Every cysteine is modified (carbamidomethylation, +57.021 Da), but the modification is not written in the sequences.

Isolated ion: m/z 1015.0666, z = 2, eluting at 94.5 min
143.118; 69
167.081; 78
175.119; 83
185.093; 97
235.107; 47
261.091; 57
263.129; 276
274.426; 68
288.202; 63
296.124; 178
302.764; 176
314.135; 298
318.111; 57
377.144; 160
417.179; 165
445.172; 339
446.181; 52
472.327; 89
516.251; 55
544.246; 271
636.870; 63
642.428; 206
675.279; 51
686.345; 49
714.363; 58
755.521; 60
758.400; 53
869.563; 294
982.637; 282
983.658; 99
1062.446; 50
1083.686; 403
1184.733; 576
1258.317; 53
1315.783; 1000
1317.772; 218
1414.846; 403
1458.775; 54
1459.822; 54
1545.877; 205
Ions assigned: 143.118 = a2, 167.081 = internal PS-H2O, 175.119 = y1, 185.093 = internal PS, 261.091 = internal EM, 288.202 = y2, 296.124 = internal PSE-H2O, 314.135 = internal PSE, 445.172 = internal PSEM, 472.327 = y4, 544.246 = internal PSEMV, 642.428 = y6, 675.279 = internal PSEMVM, 714.363 = b7, 755.521 = y7, 869.563 = y8, 982.637 = y9, 1083.686 = y10, 1184.733 = y11, 1315.783 = y12, 1414.846 = y13, 1545.877 = y14
Sequence: GIPSEMVMTTLNLGIAILR
ID confidence: 99%
Formula: C89H157N23O26S2
Theoretical neutral mass: 2028.1112 Da
Precursor error: +3.7 ppm
Intensity explained: 75%
Backbone bonds with an ion: 12 of 18
Observed mass: 2028.119 Da

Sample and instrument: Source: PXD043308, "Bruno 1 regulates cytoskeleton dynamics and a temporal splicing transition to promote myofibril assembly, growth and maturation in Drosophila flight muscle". The sample analysed here came from Drosophila melanogaster. Sample details: material: flight muscle. Digest: trypsin. Spectra were acquired by HCD fragmentation; the instrument was Q Exactive HF.